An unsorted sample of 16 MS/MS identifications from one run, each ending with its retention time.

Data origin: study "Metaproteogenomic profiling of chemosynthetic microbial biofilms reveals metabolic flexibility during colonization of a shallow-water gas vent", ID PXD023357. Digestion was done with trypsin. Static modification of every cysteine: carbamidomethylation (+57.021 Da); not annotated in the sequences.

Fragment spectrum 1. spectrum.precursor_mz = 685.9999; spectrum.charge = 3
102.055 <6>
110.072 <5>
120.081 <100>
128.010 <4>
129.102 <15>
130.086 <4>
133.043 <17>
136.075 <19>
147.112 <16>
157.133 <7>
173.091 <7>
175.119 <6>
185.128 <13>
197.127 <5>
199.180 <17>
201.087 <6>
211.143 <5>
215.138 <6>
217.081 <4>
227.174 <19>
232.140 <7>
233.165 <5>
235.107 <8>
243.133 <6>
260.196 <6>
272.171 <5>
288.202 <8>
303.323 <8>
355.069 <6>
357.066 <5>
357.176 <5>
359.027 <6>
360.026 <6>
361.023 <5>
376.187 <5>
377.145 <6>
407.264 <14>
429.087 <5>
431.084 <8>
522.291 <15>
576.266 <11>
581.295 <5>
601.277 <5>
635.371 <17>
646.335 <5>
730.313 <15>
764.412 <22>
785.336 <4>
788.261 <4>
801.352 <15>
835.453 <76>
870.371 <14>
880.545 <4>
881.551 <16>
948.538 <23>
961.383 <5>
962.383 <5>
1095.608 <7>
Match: VGANCVEACFIAELDFLK, probability 0.99
Assigned peaks: 147.112 [y(1)], 260.196 [y(2)], 407.264 [y(3)], 522.291 [y(4)], 635.371 [y(5)], 764.412 [y(6)], 835.453 [y(7)], 948.538 [y(8)], 1095.608 [y(9)], 601.277 [b(6)], 730.313 [b(7)], 801.352 [b(8)], 961.383 [b(9)], 130.086 [y(1)-NH3], 129.102 [a(2)], 157.133 [internal-IA-CO], 173.091 [internal-EA-CO], 185.128 [internal-IA], 201.087 [internal-EA], 215.138 [internal-EL-CO], 243.133 [internal-EL], 376.187 [internal-LDF], 102.055 [immonium E], 120.081 [immonium F], 133.043 [immonium C(cam)], 962.383 [b(9) iso1]
RT: 155.1 min

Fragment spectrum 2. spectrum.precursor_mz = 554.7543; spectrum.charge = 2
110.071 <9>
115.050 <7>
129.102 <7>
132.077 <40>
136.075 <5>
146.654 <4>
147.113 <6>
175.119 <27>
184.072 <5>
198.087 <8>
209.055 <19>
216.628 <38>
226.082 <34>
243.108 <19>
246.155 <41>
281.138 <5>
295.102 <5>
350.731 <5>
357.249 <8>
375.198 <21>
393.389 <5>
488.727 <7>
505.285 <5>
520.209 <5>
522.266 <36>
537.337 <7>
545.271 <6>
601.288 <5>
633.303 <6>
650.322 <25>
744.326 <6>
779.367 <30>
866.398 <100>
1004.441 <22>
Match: NQSEQFEAR, probability 0.99
Assigned peaks: 175.119 [y(1)], 246.155 [y(2)], 375.198 [y(3)], 522.266 [y(4)], 650.322 [y(5)], 779.367 [y(6)], 866.398 [y(7)], 243.108 [b(2)], 633.303 [y(5)-NH3], 488.727 [y(8)-H2O^2+], 226.082 [b(2)-NH3]
RT: 35.4 min

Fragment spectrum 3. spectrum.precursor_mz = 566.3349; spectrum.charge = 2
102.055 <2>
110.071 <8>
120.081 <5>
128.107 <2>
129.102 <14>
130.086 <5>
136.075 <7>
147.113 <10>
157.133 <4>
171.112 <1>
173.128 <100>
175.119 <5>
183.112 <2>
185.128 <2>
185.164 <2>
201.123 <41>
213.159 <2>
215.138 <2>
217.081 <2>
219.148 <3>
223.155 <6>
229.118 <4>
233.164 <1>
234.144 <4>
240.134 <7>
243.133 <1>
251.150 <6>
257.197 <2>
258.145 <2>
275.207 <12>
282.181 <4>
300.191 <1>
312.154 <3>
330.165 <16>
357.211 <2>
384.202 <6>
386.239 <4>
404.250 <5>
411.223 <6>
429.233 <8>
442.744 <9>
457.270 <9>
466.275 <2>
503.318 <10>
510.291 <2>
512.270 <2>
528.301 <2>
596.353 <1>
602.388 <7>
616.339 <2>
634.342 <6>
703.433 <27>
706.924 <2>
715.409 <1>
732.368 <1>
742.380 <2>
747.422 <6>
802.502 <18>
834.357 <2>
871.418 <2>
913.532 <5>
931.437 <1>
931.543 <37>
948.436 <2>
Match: TVEVTVVEKK, probability 0.99
Assigned peaks: 147.113 [y(1)], 275.207 [y(2)], 404.250 [y(3)], 503.318 [y(4)], 602.388 [y(5)], 703.433 [y(6)], 802.502 [y(7)], 931.543 [y(8)], 466.275 [y(8)^2+], 201.123 [b(2)], 330.165 [b(3)], 429.233 [b(4)], 129.102 [y(1)-H2O], 130.086 [y(1)-NH3], 257.197 [y(2)-H2O], 386.239 [y(3)-H2O], 913.532 [y(8)-H2O], 457.270 [y(8)-H2O^2+], 183.112 [b(2)-H2O], 312.154 [b(3)-H2O], 411.223 [b(4)-H2O], 512.270 [b(5)-H2O], 173.128 [a(2)], 229.118 [internal-VE], 240.134 [internal-EK-H2O], 258.145 [internal-EK], 282.181 [internal-VTV-H2O], 300.191 [internal-VTV], 357.211 [internal-VEK], 102.055 [immonium E]
RT: 53.1 min

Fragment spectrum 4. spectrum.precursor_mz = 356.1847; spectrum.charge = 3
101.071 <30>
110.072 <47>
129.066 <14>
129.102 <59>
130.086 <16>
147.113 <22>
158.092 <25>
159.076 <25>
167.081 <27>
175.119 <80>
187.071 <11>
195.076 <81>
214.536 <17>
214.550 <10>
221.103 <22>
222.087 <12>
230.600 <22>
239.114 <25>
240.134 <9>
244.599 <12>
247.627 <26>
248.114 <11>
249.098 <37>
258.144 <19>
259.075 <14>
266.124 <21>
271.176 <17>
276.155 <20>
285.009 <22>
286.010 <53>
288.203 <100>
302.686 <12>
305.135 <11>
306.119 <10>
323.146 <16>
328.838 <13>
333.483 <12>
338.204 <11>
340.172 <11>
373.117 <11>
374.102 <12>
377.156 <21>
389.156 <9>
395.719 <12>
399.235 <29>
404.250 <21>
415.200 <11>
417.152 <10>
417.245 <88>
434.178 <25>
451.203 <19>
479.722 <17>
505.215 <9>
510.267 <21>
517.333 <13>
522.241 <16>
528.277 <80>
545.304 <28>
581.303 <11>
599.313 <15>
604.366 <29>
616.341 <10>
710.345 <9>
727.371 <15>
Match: GQHQAQELR, probability 0.99
Assigned peaks: 175.119 [y(1)], 288.203 [y(2)], 417.245 [y(3)], 545.304 [y(4)], 616.341 [y(5)], 323.146 [b(3)], 451.203 [b(4)], 522.241 [b(5)], 271.176 [y(2)-NH3], 399.235 [y(3)-H2O], 528.277 [y(4)-NH3], 599.313 [y(5)-NH3], 727.371 [y(6)-NH3], 305.135 [b(3)-H2O], 306.119 [b(3)-NH3], 434.178 [b(4)-NH3], 505.215 [b(5)-NH3], 158.092 [a(2)], 266.124 [internal-QH], 101.071 [immonium Q], 110.072 [immonium H]
RT: 22.0 min

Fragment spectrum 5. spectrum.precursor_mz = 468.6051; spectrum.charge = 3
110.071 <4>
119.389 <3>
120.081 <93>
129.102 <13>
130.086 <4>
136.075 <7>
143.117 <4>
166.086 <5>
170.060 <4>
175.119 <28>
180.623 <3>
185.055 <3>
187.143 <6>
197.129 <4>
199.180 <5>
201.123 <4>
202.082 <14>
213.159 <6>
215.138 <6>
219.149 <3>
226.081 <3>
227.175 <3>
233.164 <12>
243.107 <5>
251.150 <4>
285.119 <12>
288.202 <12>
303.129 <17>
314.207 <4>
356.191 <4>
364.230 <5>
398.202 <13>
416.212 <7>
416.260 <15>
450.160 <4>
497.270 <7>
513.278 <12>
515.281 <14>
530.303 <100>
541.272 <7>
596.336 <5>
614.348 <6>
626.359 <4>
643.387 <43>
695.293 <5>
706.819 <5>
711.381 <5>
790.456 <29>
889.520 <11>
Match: SNTIVVFINQIR, probability 0.99
Assigned peaks: 175.119 [y(1)], 288.202 [y(2)], 416.260 [y(3)], 530.303 [y(4)], 643.387 [y(5)], 790.456 [y(6)], 889.520 [y(7)], 202.082 [b(2)], 303.129 [b(3)], 416.212 [b(4)], 515.281 [b(5)], 614.348 [b(6)], 513.278 [y(4)-NH3], 626.359 [y(5)-NH3], 185.055 [b(2)-NH3], 285.119 [b(3)-H2O], 398.202 [b(4)-H2O], 497.270 [b(5)-H2O], 596.336 [b(6)-H2O], 187.143 [internal-TI-CO], 197.129 [internal-TI-H2O], 213.159 [internal-IV], 215.138 [internal-TI], 243.107 [internal-NQ], 314.207 [internal-TIV], 356.191 [internal-INQ], 120.081 [immonium F]
RT: 138.5 min

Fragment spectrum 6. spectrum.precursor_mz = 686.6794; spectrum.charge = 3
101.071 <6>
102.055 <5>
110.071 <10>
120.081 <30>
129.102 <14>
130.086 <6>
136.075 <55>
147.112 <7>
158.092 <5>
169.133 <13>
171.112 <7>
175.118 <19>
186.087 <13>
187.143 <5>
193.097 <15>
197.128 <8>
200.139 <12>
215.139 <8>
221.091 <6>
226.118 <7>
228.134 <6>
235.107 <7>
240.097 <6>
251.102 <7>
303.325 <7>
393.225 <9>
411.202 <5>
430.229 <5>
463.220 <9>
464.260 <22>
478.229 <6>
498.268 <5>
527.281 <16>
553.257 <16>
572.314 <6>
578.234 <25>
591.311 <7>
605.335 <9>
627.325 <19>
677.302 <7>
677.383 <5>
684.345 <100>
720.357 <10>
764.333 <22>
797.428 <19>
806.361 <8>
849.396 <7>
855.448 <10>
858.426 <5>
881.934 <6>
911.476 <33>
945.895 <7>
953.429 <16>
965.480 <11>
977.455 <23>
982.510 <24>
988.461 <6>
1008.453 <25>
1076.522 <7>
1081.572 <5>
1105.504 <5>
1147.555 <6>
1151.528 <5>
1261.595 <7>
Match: DKAYIEEQVANLGYAFAR, probability 0.99
Assigned peaks: 175.118 [y(1)], 393.225 [y(3)], 464.260 [y(4)], 627.325 [y(5)], 684.345 [y(6)], 797.428 [y(7)], 911.476 [y(8)], 982.510 [y(9)], 1081.572 [y(10)], 478.229 [b(4)], 591.311 [b(5)], 720.357 [b(6)], 849.396 [b(7)], 977.455 [b(8)], 1076.522 [b(9)], 1147.555 [b(10)], 1261.595 [b(11)], 158.092 [y(1)-NH3], 965.480 [y(9)-NH3], 226.118 [b(2)-H2O], 171.112 [internal-VA], 186.087 [internal-AN], 193.097 [internal-GY-CO], 200.139 [internal-KA], 221.091 [internal-GY], 228.134 [internal-QV], 235.107 [internal-AY], 101.071 [immonium Q], 102.055 [immonium E], 120.081 [immonium F], 136.075 [immonium Y]
RT: 135.8 min

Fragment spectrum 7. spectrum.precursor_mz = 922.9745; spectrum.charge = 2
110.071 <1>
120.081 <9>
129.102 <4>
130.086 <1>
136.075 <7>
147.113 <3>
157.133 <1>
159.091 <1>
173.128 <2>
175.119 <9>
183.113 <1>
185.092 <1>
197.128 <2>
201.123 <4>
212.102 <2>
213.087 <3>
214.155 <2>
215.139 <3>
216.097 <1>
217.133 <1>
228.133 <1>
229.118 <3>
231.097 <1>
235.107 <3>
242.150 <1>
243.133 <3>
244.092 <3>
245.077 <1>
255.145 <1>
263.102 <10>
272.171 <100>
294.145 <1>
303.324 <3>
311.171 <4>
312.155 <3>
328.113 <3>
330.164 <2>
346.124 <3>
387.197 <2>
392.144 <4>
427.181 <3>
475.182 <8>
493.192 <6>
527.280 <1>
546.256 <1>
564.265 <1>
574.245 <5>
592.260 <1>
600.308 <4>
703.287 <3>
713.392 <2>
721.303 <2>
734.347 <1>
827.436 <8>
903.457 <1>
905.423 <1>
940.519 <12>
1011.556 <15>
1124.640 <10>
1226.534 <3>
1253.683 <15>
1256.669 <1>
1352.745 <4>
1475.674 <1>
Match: FDETVEIALNLNVDPR, probability 0.99
Assigned peaks: 175.119 [y(1)], 272.171 [y(2)], 387.197 [y(3)], 600.308 [y(5)], 713.392 [y(6)], 827.436 [y(7)], 940.519 [y(8)], 1011.556 [y(9)], 1124.640 [y(10)], 1253.683 [y(11)], 1352.745 [y(12)], 263.102 [b(2)], 392.144 [b(3)], 493.192 [b(4)], 592.260 [b(5)], 721.303 [b(6)], 905.423 [b(8)], 255.145 [y(2)-NH3], 475.182 [b(4)-H2O], 574.245 [b(5)-H2O], 703.287 [b(6)-H2O], 235.107 [a(2)], 564.265 [a(5)], 173.128 [internal-TV-CO], 183.113 [internal-TV-H2O], 185.092 [internal-DP-CO], 201.123 [internal-TV], 213.087 [internal-DP], 215.139 [internal-EI-CO], 228.133 [internal-LN], 229.118 [internal-VE], 231.097 [internal-ET], 243.133 [internal-EI], 245.077 [internal-DE], 312.155 [internal-VDP], 328.113 [internal-DET-H2O], 330.164 [internal-ETV], 346.124 [internal-DET], 120.081 [immonium F]
RT: 136.2 min

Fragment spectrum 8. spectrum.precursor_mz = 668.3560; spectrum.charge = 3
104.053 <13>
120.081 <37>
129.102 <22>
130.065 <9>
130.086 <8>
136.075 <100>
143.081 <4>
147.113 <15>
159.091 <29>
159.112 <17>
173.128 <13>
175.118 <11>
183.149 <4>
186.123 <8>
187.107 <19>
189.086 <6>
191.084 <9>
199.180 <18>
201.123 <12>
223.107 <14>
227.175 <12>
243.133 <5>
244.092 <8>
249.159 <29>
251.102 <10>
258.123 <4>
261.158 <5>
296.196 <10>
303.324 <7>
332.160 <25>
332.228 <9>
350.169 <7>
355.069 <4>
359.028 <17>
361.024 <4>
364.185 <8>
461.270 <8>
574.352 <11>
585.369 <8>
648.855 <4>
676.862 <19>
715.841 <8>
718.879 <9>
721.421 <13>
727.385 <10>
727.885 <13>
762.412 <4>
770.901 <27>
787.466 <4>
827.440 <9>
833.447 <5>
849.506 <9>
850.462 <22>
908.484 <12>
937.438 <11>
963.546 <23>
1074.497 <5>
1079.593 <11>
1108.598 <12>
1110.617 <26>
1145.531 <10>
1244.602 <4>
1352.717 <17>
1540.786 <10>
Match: VSYISTGGGAFLEFLEGKK, probability 0.99
Assigned peaks: 147.113 [y(1)], 332.228 [y(3)], 461.270 [y(4)], 574.352 [y(5)], 721.421 [y(6)], 850.462 [y(7)], 963.546 [y(8)], 1110.617 [y(9)], 1352.717 [y(13)], 676.862 [y(13)^2+], 727.385 [y(14)^2+], 1540.786 [y(15)], 770.901 [y(15)^2+], 827.440 [y(16)^2+], 187.107 [b(2)], 350.169 [b(3)], 129.102 [y(1)-H2O], 130.086 [y(1)-NH3], 332.160 [b(3)-H2O], 159.112 [a(2)], 173.128 [internal-IS-CO], 186.123 [internal-GK], 189.086 [internal-ST], 201.123 [internal-IS], 223.107 [internal-SY-CO], 243.133 [internal-LE], 251.102 [internal-SY], 261.158 [internal-FL], 364.185 [internal-SYI], 120.081 [immonium F], 136.075 [immonium Y], 727.885 [y(14)^2+ iso1]
RT: 142.3 min

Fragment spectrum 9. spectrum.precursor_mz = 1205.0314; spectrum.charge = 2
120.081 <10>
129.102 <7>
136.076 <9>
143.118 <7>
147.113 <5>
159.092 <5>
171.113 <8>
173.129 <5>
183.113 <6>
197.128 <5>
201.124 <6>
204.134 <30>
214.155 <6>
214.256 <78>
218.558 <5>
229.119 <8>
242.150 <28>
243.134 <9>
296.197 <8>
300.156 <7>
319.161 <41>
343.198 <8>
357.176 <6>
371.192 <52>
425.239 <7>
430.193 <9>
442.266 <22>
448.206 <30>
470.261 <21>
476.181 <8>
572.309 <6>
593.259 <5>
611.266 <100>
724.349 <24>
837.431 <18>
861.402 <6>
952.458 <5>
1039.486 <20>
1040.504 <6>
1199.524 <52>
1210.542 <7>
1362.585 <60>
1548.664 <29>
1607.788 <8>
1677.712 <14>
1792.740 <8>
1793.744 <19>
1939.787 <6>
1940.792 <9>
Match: AGIEVFDEWYCSDLIYEDGK, probability 0.99
Assigned peaks: 147.113 [y(1)], 204.134 [y(2)], 319.161 [y(3)], 448.206 [y(4)], 611.266 [y(5)], 724.349 [y(6)], 837.431 [y(7)], 952.458 [y(8)], 1039.486 [y(9)], 1199.524 [y(10)], 1362.585 [y(11)], 1548.664 [y(12)], 1677.712 [y(13)], 1792.740 [y(14)], 1939.787 [y(15)], 242.150 [b(3)], 371.192 [b(4)], 470.261 [b(5)], 861.402 [b(8)], 1210.542 [b(10)], 129.102 [y(1)-H2O], 430.193 [y(4)-H2O], 593.259 [y(5)-H2O], 214.155 [a(3)], 343.198 [a(4)], 442.266 [a(5)], 143.118 [internal-GI-CO], 171.113 [internal-GI], 201.124 [internal-EV-CO], 229.119 [internal-EV], 243.134 [internal-IE], 300.156 [internal-GIE], 476.181 [internal-CSDL], 120.081 [immonium F], 136.076 [immonium Y], 159.092 [immonium W], 1940.792 [y(15) iso1]
RT: 144.4 min

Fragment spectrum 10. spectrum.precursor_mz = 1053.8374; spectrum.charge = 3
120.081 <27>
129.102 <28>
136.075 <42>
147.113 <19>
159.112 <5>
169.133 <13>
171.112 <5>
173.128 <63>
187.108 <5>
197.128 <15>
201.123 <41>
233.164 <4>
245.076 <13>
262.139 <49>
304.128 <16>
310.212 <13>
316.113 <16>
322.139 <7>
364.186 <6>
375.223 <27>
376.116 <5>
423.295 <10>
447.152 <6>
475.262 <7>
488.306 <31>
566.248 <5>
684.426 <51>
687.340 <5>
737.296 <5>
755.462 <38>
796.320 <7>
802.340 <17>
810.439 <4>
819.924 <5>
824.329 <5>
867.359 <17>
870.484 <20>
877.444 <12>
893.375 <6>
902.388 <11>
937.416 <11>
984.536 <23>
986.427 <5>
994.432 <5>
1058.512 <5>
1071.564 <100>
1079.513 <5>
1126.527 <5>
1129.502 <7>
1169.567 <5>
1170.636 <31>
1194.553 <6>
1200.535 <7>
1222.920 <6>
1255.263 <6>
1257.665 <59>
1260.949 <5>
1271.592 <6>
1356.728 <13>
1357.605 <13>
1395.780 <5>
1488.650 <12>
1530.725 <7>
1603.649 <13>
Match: TVYSDNELKQYM[+15.9949]DEAVSVSNDAPVLIDK, probability 0.99
Assigned peaks: 147.113 [y(1)], 262.139 [y(2)], 375.223 [y(3)], 488.306 [y(4)], 684.426 [y(6)], 755.462 [y(7)], 870.484 [y(8)], 984.536 [y(9)], 1071.564 [y(10)], 1170.636 [y(11)], 1257.665 [y(12)], 1356.728 [y(13)], 201.123 [b(2)], 364.186 [b(3)], 566.248 [b(5)], 1488.650 [b(12)], 802.340 [b(13)^2+], 902.388 [b(15)^2+], 129.102 [y(1)-H2O], 893.375 [b(15)-H2O^2+], 986.427 [b(17)-H2O^2+], 173.128 [a(2)], 159.112 [internal-VS-CO], 169.133 [internal-PV-CO], 171.112 [internal-AV], 187.108 [internal-VS], 197.128 [internal-PV], 245.076 [internal-DE], 310.212 [internal-PVL], 316.113 [internal-DEA], 423.295 [internal-PVLI], 136.075 [immonium Y]
RT: 142.2 min

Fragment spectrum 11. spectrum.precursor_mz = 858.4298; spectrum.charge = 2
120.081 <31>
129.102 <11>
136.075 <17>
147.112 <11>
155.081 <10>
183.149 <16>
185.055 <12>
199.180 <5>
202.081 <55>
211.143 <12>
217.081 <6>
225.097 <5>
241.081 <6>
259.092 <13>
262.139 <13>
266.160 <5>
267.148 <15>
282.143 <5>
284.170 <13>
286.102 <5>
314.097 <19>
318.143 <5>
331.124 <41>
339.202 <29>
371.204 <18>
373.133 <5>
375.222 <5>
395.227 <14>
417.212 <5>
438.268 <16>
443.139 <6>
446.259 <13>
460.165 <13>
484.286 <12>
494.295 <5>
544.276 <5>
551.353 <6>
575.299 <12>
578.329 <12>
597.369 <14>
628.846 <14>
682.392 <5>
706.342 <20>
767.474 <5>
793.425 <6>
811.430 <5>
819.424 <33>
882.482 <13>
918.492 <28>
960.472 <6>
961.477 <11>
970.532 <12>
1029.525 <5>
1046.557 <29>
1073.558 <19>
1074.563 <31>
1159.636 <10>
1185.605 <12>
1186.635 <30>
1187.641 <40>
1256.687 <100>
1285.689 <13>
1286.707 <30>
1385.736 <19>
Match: SNEEPLQVIMDAIEK, probability 0.99
Assigned peaks: 147.112 [y(1)], 575.299 [y(5)], 706.342 [y(6)], 819.424 [y(7)], 918.492 [y(8)], 1046.557 [y(9)], 1159.636 [y(10)], 1256.687 [y(11)], 628.846 [y(11)^2+], 1385.736 [y(12)], 202.081 [b(2)], 331.124 [b(3)], 460.165 [b(4)], 129.102 [y(1)-H2O], 1029.525 [y(9)-NH3], 185.055 [b(2)-NH3], 314.097 [b(3)-NH3], 443.139 [b(4)-NH3], 183.149 [internal-PL-CO], 211.143 [internal-PL], 241.081 [internal-EE-H2O], 259.092 [internal-EE], 339.202 [internal-PLQ], 373.133 [internal-NEE], 438.268 [internal-PLQV], 551.353 [internal-PLQVI], 682.392 [internal-PLQVIM]
RT: 152.8 min

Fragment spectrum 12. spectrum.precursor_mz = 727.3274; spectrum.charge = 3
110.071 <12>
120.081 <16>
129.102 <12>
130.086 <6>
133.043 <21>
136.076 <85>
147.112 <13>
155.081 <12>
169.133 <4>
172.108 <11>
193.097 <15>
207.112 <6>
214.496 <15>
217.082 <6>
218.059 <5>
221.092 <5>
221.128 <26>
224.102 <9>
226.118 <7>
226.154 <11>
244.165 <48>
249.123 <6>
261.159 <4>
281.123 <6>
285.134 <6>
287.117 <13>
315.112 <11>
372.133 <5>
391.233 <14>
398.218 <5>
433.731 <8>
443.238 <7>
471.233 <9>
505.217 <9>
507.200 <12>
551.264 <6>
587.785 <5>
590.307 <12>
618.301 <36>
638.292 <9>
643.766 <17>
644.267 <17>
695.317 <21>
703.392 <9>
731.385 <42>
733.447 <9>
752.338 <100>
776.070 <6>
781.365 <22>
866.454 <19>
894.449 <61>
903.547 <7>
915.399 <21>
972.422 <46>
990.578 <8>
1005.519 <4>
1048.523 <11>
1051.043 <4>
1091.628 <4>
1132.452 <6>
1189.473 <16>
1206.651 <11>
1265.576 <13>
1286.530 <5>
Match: IGYHFIYPGCGYGGSCFPK, probability 0.99
Assigned peaks: 147.112 [y(1)], 244.165 [y(2)], 391.233 [y(3)], 551.264 [y(4)], 638.292 [y(5)], 695.317 [y(6)], 752.338 [y(7)], 915.399 [y(8)], 972.422 [y(9)], 1132.452 [y(10)], 1189.473 [y(11)], 1286.530 [y(12)], 643.766 [y(12)^2+], 471.233 [b(4)], 618.301 [b(5)], 731.385 [b(6)], 894.449 [b(7)], 1048.523 [b(9)], 1265.576 [b(11)], 129.102 [y(1)-H2O], 130.086 [y(1)-NH3], 226.154 [y(2)-H2O], 443.238 [a(4)], 590.307 [a(5)], 703.392 [a(6)], 866.454 [a(7)], 155.081 [internal-PG], 193.097 [internal-GY-CO], 218.059 [internal-GC], 221.092 [internal-GY], 261.159 [internal-FI], 285.134 [internal-HF], 315.112 [internal-PGC], 372.133 [internal-PGCG], 398.218 [internal-HFI], 505.217 [internal-GYHF], 110.071 [immonium H], 120.081 [immonium F], 133.043 [immonium C(cam)], 136.076 [immonium Y], 644.267 [y(12)^2+ iso1]
RT: 122.6 min

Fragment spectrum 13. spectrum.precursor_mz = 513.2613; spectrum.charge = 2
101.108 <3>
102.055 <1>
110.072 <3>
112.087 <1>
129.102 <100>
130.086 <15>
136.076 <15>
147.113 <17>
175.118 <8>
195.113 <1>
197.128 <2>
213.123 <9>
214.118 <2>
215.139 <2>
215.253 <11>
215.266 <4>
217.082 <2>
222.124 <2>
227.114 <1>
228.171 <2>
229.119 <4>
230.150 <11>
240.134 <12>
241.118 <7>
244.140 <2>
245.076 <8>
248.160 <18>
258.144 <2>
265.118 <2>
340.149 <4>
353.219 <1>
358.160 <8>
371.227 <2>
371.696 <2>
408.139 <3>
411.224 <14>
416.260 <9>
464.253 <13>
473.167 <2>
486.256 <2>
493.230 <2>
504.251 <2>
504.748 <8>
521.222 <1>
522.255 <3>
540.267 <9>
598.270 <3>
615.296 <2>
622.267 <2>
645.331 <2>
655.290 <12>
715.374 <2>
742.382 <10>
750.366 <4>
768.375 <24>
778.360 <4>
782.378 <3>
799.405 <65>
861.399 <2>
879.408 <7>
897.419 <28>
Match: KEIDEYTK, probability 0.99
Assigned peaks: 147.113 [y(1)], 248.160 [y(2)], 411.224 [y(3)], 540.267 [y(4)], 655.290 [y(5)], 768.375 [y(6)], 897.419 [y(7)], 258.144 [b(2)], 371.227 [b(3)], 486.256 [b(4)], 615.296 [b(5)], 778.360 [b(6)], 879.408 [b(7)], 129.102 [y(1)-H2O], 130.086 [y(1)-NH3], 522.255 [y(4)-H2O], 750.366 [y(6)-H2O], 240.134 [b(2)-H2O], 241.118 [b(2)-NH3], 353.219 [b(3)-H2O], 598.270 [b(5)-NH3], 861.399 [b(7)-H2O], 101.108 [a(1)], 230.150 [a(2)], 504.251 [parent-H2O^2+], 504.748 [parent-NH3^2+], 217.082 [internal-DE-CO], 229.119 [internal-ID], 245.076 [internal-DE], 265.118 [internal-YT], 340.149 [internal-EID-H2O], 358.160 [internal-EID], 408.139 [internal-DEY], 521.222 [internal-IDEY], 102.055 [immonium E], 136.076 [immonium Y]
RT: 31.1 min

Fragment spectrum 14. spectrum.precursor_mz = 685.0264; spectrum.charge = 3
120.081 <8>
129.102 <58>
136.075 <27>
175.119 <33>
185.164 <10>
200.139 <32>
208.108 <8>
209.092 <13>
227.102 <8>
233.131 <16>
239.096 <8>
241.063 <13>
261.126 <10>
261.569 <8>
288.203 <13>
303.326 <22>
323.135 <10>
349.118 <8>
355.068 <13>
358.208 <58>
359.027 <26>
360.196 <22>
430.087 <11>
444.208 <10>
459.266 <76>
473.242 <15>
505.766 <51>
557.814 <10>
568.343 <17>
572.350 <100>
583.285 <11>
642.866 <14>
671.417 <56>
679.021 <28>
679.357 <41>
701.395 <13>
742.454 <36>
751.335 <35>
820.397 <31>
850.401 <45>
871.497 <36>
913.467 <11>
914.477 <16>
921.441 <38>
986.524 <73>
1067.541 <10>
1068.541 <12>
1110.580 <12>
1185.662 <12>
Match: QPNNDTVVAKDEAVIVANR, probability 0.99
Assigned peaks: 175.119 [y(1)], 360.196 [y(3)], 459.266 [y(4)], 572.350 [y(5)], 671.417 [y(6)], 742.454 [y(7)], 871.497 [y(8)], 986.524 [y(9)], 557.814 [y(10)^2+], 1185.662 [y(11)], 642.866 [y(12)^2+], 914.477 [y(17)^2+], 1067.541 [b(10)], 208.108 [b(2)-H2O], 209.092 [b(2)-NH3], 323.135 [b(3)-NH3], 751.335 [b(7)-H2O], 850.401 [b(8)-H2O], 921.441 [b(9)-H2O], 679.021 [parent-H2O^3+], 679.357 [parent-NH3^3+], 200.139 [internal-AK], 444.208 [internal-AKDE], 1068.541 [b(10) iso1]
RT: 80.3 min

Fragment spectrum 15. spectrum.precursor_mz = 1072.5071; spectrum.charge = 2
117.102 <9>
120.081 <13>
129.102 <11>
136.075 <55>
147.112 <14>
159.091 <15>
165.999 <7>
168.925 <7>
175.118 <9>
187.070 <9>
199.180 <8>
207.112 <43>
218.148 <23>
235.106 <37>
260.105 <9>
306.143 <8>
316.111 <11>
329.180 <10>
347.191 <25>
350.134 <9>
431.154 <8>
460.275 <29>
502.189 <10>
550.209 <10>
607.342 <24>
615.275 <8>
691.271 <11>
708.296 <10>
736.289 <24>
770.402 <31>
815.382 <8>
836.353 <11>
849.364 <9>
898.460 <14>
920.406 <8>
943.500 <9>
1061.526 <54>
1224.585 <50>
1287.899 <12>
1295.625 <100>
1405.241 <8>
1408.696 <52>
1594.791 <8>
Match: AYADEWLAYYQYFIEAK, probability 0.99
Assigned peaks: 147.112 [y(1)], 218.148 [y(2)], 347.191 [y(3)], 460.275 [y(4)], 607.342 [y(5)], 770.402 [y(6)], 898.460 [y(7)], 1061.526 [y(8)], 1224.585 [y(9)], 1295.625 [y(10)], 1408.696 [y(11)], 1594.791 [y(12)], 235.106 [b(2)], 306.143 [b(3)], 550.209 [b(5)], 736.289 [b(6)], 849.364 [b(7)], 920.406 [b(8)], 129.102 [y(1)-H2O], 329.180 [y(3)-H2O], 207.112 [a(2)], 708.296 [a(6)], 187.070 [internal-AD], 316.111 [internal-ADE], 350.134 [internal-YAD], 431.154 [internal-DEW], 502.189 [internal-ADEW], 120.081 [immonium F], 136.075 [immonium Y], 159.091 [immonium W]
RT: 155.8 min

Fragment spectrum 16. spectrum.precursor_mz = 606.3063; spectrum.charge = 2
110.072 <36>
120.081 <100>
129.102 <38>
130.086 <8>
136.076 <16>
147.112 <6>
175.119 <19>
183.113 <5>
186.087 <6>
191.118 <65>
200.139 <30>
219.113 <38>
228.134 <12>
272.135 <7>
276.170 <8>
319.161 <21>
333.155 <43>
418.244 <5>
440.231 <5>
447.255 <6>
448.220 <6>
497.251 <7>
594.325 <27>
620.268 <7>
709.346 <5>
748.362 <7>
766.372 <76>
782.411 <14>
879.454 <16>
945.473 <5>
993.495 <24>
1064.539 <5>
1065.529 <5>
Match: FANLGDFKGDK, probability 0.99
Assigned peaks: 147.112 [y(1)], 319.161 [y(3)], 447.255 [y(4)], 594.325 [y(5)], 709.346 [y(6)], 766.372 [y(7)], 879.454 [y(8)], 440.231 [y(8)^2+], 993.495 [y(9)], 497.251 [y(9)^2+], 1064.539 [y(10)], 219.113 [b(2)], 333.155 [b(3)], 129.102 [y(1)-H2O], 130.086 [y(1)-NH3], 748.362 [y(7)-H2O], 191.118 [a(2)], 186.087 [internal-AN], 200.139 [internal-NL-CO], 228.134 [internal-NL], 276.170 [internal-FK], 448.220 [internal-GDFK], 120.081 [immonium F]
RT: 66.7 min